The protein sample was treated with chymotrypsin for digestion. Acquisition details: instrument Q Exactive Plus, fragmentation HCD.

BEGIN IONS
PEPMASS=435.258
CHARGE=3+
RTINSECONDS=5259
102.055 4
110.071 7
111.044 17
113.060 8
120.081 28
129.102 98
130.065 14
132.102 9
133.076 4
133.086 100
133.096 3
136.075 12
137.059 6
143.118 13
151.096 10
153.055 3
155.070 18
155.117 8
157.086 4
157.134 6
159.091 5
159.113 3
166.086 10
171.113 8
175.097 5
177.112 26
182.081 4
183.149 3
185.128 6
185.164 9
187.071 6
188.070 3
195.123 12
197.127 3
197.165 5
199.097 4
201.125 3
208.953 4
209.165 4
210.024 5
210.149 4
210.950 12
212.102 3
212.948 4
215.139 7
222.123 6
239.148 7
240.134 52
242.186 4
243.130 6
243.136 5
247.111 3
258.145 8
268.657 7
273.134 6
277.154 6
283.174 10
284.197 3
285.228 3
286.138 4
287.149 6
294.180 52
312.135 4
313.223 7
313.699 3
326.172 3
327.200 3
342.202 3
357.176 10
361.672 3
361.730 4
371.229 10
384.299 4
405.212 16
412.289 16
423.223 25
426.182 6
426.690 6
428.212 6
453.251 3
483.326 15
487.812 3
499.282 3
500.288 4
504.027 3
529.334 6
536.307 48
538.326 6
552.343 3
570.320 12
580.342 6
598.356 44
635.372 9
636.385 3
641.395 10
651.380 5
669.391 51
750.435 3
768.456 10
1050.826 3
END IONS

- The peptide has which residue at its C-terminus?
  Phenylalanine (F).

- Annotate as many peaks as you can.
  y1 166.086
y2 294.180
y3 423.223
y4 536.307
y4^2+ 268.657
y5 635.372
b2 242.186
b3 313.223
b4 412.289
b5 483.326
b6 598.356
b7 669.391
b8 768.456
y2-17 277.154
y3-18 405.212
b6-18 580.342
b7-18 651.380
a3 285.228
a4 384.299
a7 641.395
internal-LAV 284.197
internal-VAD 286.138
internal-VIE 342.202
internal-AVAD 357.176
internal-IEK 371.229
immonium E 102.055
immonium F 120.081

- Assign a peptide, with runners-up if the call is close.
  KLAVADAVIEKF
Assignment confidence: 99%

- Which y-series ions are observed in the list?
  y1, y2, y3, y4 and y5.

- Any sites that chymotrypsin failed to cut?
  The enzyme failed to cut after L2, giving a count of 1.